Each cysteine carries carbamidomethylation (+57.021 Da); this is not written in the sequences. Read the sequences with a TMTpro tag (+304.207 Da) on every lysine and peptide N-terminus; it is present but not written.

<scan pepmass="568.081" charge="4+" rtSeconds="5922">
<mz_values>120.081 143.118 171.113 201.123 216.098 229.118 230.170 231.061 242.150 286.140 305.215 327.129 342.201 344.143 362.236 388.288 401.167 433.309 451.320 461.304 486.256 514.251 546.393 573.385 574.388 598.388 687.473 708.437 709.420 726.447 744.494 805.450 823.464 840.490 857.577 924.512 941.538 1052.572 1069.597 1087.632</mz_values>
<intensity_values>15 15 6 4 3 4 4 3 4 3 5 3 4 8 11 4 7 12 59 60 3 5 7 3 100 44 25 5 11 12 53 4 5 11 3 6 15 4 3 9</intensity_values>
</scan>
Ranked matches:
1. GVLLGIDDLQTNQFK (confidence 99%)
Modified residues: only the fixed ones
Elemental formula: C90[13C]14H171N21[15N]4O30
Calculated monoisotopic mass: 2268.2975 Da
Intensity explained: 95%
Bond coverage: 13 of 14
Taxon: Rattus norvegicus
Neutral mass: 2268.295 Da
Residues whose order the peaks leave open: none
Ions assigned: 120.081: immonium F, 143.118: int. LG-CO, 171.113: int. LG, 201.123: int. ID-CO, 216.098: int. TN, 229.118: int. ID, 231.061: int. DD, 242.150: int. LQ, 286.140: int. GID, 305.215: tag ion, 344.143: int. IDD, 362.236: b1, 401.167: int. GIDD, 433.309: a2, 451.320: y1, 461.304: b2, 546.393: a3, 574.388: b3, 598.388: y2, 687.473: b4, 708.437: y3-H2O, 709.420: y3-NH3, 726.447: y3, 744.494: b5, 823.464: y4-NH3, 840.490: y4, 857.577: b6, 924.512: y5-NH3, 941.538: y5, 1052.572: y6-NH3, 1069.597: y6, 1087.632: b8

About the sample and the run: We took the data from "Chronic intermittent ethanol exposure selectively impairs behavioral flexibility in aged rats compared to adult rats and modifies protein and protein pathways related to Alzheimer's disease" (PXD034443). Taxon: Rattus norvegicus. Recorded for this sample: material: hippocampus; time: young adult (8 weeks old at start); tmt mix: ethanol gavage and water gavage rats; fraction: 9. Protein digestion was performed with trypsin. Instrument of acquisition: Q Exactive HF.